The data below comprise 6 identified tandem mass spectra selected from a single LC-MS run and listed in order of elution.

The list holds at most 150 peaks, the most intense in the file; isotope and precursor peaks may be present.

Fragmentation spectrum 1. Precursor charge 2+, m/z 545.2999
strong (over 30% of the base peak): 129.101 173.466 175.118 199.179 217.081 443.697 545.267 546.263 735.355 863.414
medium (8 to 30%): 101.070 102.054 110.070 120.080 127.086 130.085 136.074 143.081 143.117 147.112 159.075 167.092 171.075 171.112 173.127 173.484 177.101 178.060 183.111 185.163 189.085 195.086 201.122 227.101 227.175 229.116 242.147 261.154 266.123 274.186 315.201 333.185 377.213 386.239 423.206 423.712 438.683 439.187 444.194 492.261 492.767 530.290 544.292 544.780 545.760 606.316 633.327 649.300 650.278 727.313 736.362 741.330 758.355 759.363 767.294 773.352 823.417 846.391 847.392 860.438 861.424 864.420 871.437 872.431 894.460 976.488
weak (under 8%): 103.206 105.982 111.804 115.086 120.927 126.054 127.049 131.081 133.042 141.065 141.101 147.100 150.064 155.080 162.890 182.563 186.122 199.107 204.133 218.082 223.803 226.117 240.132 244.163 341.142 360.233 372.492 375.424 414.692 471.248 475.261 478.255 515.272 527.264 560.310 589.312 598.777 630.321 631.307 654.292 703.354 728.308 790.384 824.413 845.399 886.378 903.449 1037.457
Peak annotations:
863.41 → y7
129.10 → y1-H2O
199.18 → a2
147.11 → y1
864.42 → y7 isotope
846.39 → y7-NH3
976.49 → y8
227.18 → b2
130.09 → y1-NH3
847.39 → y7-NH3 isotope
186.12 → y2-H2O
360.23 → y3
204.13 → y2
133.04 → imm(C(cam))
Top hit: LLM[Oxidation]C[Carbamidomethyl]PVRGK
Probability: 85%
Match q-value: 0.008

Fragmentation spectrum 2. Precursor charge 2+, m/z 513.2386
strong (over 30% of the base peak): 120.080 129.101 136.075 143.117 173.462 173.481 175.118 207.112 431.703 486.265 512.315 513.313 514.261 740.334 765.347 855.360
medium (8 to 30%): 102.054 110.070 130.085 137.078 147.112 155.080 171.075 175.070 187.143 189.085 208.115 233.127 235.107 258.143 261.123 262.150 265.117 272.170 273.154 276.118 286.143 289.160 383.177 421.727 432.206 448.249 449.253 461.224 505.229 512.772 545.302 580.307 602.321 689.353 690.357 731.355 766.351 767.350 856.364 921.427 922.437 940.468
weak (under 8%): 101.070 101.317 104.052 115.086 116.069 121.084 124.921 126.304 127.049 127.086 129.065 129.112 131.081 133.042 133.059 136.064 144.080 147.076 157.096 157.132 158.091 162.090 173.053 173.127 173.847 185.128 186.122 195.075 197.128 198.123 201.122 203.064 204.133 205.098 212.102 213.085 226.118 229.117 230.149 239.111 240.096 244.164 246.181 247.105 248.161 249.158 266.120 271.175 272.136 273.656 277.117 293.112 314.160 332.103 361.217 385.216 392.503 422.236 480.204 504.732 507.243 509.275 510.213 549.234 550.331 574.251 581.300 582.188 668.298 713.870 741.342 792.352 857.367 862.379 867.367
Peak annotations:
765.35 → y6
136.08 → imm(Y)
175.12 → y1
431.70 → y7++
289.16 → y2
233.13 → a2
766.35 → y6 isotope
432.21 → y7++ isotope
383.18 → y6++
261.12 → b2
505.23 → y4
767.35 → y6 2nd isotope
137.08 → imm(Y) isotope
668.30 → y5
129.11 → imm(R)
574.25 → int. PPYTD
158.09 → y1-NH3
272.14 → y2-NH3
Top hit: YPPYTDNR
Probability: 85%
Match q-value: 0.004
From protein: Collagen alpha-1(XVIII) chain (H4Q32_008504, A0ABQ8MD68)

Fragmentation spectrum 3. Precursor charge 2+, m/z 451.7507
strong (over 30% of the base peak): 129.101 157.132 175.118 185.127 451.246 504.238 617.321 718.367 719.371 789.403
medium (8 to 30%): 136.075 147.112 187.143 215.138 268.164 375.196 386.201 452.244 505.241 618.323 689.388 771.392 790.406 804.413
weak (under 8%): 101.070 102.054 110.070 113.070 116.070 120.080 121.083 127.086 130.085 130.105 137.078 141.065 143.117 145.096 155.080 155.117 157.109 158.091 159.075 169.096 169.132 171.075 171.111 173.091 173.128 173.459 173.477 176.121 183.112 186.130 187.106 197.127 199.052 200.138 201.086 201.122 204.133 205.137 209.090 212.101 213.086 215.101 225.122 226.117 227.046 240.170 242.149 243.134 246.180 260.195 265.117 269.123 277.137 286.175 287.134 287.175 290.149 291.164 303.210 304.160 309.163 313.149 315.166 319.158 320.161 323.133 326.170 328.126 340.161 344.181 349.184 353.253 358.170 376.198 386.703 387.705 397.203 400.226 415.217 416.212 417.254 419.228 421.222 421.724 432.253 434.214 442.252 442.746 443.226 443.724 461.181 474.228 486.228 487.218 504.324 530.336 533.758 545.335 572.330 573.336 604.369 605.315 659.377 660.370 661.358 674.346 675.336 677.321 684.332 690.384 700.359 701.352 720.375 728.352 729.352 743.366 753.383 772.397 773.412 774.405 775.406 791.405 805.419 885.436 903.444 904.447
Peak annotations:
718.37 → y6
789.40 → y7
504.24 → y4
157.13 → a2
185.13 → b2
175.12 → y1
719.37 → y6 isotope
617.32 → y5
375.20 → y3
187.14 → int. TL-CO
790.41 → y7 isotope
771.39 → y7-H2O
386.20 → y7-H2O++
215.14 → int. TL
268.16 → b3-H2O
505.24 → y4 isotope
618.32 → y5 isotope
197.13 → int. TL-H2O
772.40 → y7-H2O isotope
286.18 → b3
486.23 → y4-H2O
358.17 → y3-NH3
720.38 → y6 2nd isotope
173.09 → int. AT
304.16 → y2
700.36 → y6-H2O
386.70 → y7-H2O++ isotope
376.20 → y3 isotope
442.75 → parent-H2O++
158.09 → y1-NH3
176.12 → y1 isotope
102.05 → imm(E)
791.41 → y7 2nd isotope
415.22 → int. ATLE
243.13 → int. LE
201.09 → int. EA
309.16 → y5++
287.18 → b3 isotope
344.18 → int. TLE
225.12 → int. LE-H2O
287.13 → y2-NH3
326.17 → int. TLE-H2O
155.08 → int. AT-H2O
186.13 → b2 isotope
145.10 → int. AT-CO
157.11 → y1-H2O
Top hit: IATLEAER
Probability: 98%
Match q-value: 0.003

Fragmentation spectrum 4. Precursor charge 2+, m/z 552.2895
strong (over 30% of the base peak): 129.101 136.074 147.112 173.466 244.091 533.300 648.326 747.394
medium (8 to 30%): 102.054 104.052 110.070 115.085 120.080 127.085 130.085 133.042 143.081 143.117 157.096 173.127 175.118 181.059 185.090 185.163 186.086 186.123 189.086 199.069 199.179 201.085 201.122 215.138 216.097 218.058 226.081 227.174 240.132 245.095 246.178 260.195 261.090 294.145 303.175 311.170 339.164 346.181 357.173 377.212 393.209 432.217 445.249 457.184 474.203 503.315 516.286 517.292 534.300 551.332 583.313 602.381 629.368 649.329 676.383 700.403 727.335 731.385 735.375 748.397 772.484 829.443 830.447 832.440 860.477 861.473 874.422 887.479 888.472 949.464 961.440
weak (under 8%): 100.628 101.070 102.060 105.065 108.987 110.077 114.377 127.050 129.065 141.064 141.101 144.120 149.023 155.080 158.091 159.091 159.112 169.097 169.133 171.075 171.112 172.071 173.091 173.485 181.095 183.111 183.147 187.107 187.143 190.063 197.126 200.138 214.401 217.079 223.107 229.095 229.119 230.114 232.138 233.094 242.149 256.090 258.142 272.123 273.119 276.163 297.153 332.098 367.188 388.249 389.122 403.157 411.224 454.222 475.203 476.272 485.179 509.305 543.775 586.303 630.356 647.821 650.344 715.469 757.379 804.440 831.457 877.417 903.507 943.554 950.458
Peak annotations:
648.33 → y6
747.39 → y7
244.09 → b2
533.30 → y5
748.40 → y7 isotope
649.33 → y6 isotope
226.08 → b2-H2O
339.16 → b3-H2O
860.48 → y8
175.12 → y1
216.10 → a2
102.05 → a1
534.30 → y5 isotope
377.21 → y3
357.17 → b3
240.13 → int. GVT-H2O
245.10 → b2 isotope
158.09 → y1-NH3
276.16 → y2
543.78 → parent-NH3++
258.14 → int. GVT
272.12 → int. VDG
Top hit: ENIVDGVTTR
Probability: 98%
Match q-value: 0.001
From protein: Protein kinase C (ROHU_021861, A0A498MTD2)
Probably co-isolated: C[Carbamidomethyl]GNGIVGTVVK (2+, m/z 552.30): y1 147.11, b2 218.06, y2 246.18, b3 332.10, b4 389.12, y5 503.32, y6 602.38, y7 715.47, y8 772.48, y10 943.55

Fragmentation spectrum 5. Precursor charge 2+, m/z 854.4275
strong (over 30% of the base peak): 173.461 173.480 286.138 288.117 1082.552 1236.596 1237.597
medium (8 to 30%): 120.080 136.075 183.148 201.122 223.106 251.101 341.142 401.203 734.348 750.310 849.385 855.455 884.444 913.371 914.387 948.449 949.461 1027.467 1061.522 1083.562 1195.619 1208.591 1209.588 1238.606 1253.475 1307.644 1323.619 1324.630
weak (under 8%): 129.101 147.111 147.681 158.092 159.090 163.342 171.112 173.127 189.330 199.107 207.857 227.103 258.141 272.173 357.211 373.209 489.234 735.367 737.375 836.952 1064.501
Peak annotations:
1237.60 → y9 isotope
1236.60 → y9
286.14 → b3
1324.63 → y10 isotope
750.31 → y5
1323.62 → y10
913.37 → y6
1238.61 → y9 2nd isotope
136.08 → imm(Y)
171.11 → b2
258.14 → a3
159.09 → imm(W)
158.09 → y1-NH3
Top hit: LGDVSPLLYWEEMR
Probability: 85%
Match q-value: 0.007
From protein: Na(+) H(+) exchange regulatory cofactor NHE-RF3 (ROHU_029118, A0A498LY27)
Probably co-isolated: TADIVFLVDGSMNLGR (2+, m/z 854.44): b3 288.12, y7 734.35, y9 948.45, y10 1061.52, y11 1208.59

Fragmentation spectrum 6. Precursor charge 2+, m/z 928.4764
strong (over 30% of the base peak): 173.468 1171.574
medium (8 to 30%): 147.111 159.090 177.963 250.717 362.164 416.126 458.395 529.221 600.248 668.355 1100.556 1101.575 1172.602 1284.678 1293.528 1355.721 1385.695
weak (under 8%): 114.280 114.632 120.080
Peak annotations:
1171.57 → y11
1284.68 → y12
1100.56 → y10
1355.72 → y13
668.36 → y6
147.11 → y1
120.08 → imm(F)
Top hit: DGVSAAAIAGEFVSYLASK
Probability: 90%
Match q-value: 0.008

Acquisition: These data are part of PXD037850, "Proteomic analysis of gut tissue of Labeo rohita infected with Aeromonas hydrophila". The analysed material came from Labeo rohita. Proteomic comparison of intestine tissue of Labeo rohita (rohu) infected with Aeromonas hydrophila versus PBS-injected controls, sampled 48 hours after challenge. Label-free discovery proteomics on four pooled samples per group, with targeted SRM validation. The sample: material: intestine tissue; treatment: vehicle (PBS injection); time: 48 hours post infection. Proteins were cut into peptides with trypsin. Recorded with HCD fragmentation (instrument: Orbitrap Fusion).